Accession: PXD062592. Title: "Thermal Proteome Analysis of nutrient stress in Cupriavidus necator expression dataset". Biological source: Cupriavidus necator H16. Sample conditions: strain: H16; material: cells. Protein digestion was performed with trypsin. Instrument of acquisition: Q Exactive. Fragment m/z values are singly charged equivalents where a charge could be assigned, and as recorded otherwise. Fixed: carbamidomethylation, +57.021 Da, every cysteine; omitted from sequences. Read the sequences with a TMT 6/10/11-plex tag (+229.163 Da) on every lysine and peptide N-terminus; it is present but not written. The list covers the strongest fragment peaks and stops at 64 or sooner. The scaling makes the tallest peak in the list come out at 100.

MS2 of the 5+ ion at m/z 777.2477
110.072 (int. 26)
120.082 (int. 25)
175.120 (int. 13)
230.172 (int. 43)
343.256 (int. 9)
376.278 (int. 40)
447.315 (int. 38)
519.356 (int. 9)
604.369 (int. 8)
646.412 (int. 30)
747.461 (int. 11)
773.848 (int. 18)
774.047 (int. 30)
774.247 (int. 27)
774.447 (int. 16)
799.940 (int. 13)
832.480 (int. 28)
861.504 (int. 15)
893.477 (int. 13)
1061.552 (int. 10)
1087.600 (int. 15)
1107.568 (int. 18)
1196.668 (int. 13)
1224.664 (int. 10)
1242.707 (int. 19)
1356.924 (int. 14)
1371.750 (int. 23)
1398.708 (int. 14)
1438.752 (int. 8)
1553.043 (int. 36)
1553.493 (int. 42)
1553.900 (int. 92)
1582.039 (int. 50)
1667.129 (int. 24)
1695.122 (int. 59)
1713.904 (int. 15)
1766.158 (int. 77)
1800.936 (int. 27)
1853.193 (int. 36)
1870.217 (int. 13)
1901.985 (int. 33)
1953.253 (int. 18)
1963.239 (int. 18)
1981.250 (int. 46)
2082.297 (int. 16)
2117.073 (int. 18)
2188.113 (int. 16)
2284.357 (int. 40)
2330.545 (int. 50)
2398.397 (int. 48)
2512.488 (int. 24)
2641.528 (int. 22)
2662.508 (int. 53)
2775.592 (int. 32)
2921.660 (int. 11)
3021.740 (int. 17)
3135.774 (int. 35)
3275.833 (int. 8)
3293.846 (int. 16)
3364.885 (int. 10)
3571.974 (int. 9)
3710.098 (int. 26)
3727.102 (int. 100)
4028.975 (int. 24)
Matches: {"ILKGEKPGAIASQTSDNLELFVNTGAAAK plus a sodium ion in place of a proton (+21.982 Da), site not determined": "strong, 90%"}
Source protein: ABC transporter substrate-binding protein (H16_A1399, Q0KBT6) | Residues: 279-307 | Organism: Cupriavidus necator
Peak labels:
1766.16	b11
1695.12	b10
2662.51	b19
1582.04	b9
2398.40	b17
1981.25	b13
230.17	cleaved tag
376.28	y1
2284.36	b16
447.32	y2
1853.19	b12
3135.77	b23
1901.99	y16
2775.59	b20
646.41	y5
774.05	prec-NH3^5 M+1
774.25	prec-NH3^5 M+2
1800.94	y15
120.08	immonium F
1667.13	a10
1371.75	y11
1963.24	b13-H2O
773.85	prec-NH3^5
1953.25	a13
2117.07	y18
3021.74	b22
2188.11	y19
774.45	prec-NH3^5 M+3
3293.85	b25
2082.30	b14
861.50	y7
1713.90	y14
1356.92	b6
799.94	y13^2
747.46	y6
3364.89	b26
343.26	b1
3275.83	b25-H2O